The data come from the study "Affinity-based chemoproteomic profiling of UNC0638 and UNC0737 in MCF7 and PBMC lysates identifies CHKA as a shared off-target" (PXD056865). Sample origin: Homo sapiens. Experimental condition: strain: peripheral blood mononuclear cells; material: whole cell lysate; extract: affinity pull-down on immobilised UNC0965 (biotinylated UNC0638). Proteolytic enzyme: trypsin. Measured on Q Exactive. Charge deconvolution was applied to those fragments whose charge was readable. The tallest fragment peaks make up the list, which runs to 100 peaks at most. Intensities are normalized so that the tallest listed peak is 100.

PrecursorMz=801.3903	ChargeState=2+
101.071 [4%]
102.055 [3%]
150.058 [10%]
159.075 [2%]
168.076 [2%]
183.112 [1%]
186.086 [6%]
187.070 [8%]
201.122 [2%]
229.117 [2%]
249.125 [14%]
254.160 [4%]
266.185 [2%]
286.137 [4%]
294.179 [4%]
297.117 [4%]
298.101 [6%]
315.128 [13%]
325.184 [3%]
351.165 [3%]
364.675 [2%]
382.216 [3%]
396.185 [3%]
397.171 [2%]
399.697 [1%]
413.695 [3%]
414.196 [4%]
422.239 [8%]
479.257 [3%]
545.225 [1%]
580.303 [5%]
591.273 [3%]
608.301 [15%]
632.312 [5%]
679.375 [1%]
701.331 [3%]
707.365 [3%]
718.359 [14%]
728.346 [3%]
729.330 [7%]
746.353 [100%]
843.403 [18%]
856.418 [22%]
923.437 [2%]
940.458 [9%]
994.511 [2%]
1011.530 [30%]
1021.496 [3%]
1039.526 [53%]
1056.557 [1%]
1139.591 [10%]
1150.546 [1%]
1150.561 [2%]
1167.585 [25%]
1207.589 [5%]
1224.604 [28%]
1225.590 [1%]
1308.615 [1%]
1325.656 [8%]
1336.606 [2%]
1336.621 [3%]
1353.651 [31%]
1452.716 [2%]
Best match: RPQYSNPPVQGEVM - confident, 99%
Modifications: none
Intensity explained: 91%
Bond coverage: 11 of 13
Source protein: Y-box-binding protein 1 (YBX1, P67809)
Species: Homo sapiens
Termini: one end was not made by the enzyme
Order taken from the database: R1-P2, Y4-S5
Fragment assignments:
b(6): 746.353
b(9): 1039.526
b(12): 1353.651
a(9): 1011.530
b(11): 1224.604
b(10): 1167.585
y(8): 856.418
b(7): 843.403
int. PPVQGE: 608.301
a(6): 718.359
y(2): 249.125
int. QGE: 315.128
y(1): 150.058
a(10): 1139.591
b(8): 940.458
a(12): 1325.656
int. PPVQ: 422.239
int. GE: 187.070
b(6)-NH3: 729.330
int. QG: 186.086
b(11)-NH3: 1207.589
b(5): 632.312
int. QGE-H2O: 297.117
int. PPV: 294.179
int. GEV: 286.137
imm(Q): 101.071
b(2): 254.160
int. VQGE: 414.196
b(6)-H2O: 728.346
int. PVQ: 325.184
int. PPVQG: 479.257
b(12)-NH3: 1336.621
imm(E): 102.055
int. SNPP: 396.185
b(3): 382.216
b(7)-NH3^2: 413.695
int. EV-CO: 201.122
int. EV: 229.117
b(13): 1452.716
int. GE-CO: 159.075
b(10)-NH3: 1150.561
b(8)-NH3: 923.437